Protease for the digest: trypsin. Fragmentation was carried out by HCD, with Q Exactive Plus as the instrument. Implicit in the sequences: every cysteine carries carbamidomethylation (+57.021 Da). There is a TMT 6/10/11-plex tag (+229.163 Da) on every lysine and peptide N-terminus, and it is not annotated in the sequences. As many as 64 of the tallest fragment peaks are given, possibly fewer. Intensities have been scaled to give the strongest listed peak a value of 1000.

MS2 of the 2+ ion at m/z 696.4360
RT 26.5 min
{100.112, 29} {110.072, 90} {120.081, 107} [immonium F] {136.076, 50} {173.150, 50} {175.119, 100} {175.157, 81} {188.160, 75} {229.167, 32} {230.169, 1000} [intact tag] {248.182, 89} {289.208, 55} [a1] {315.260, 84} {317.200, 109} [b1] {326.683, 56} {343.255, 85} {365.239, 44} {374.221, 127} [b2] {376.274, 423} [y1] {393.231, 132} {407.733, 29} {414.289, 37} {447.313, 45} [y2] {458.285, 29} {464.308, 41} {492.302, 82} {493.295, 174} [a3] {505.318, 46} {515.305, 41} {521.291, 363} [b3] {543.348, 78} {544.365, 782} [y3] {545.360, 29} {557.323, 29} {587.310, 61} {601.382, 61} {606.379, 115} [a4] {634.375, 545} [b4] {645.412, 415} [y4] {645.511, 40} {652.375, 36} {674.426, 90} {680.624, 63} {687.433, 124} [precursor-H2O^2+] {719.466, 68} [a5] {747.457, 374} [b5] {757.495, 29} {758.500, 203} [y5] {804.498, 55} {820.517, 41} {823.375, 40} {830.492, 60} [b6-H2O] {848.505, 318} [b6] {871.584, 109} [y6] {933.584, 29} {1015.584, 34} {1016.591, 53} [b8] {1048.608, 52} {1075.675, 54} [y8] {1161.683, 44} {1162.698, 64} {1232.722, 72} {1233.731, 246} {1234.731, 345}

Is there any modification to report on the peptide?
No, nothing to report.

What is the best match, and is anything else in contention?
{"SGFLITPAK": 0.99}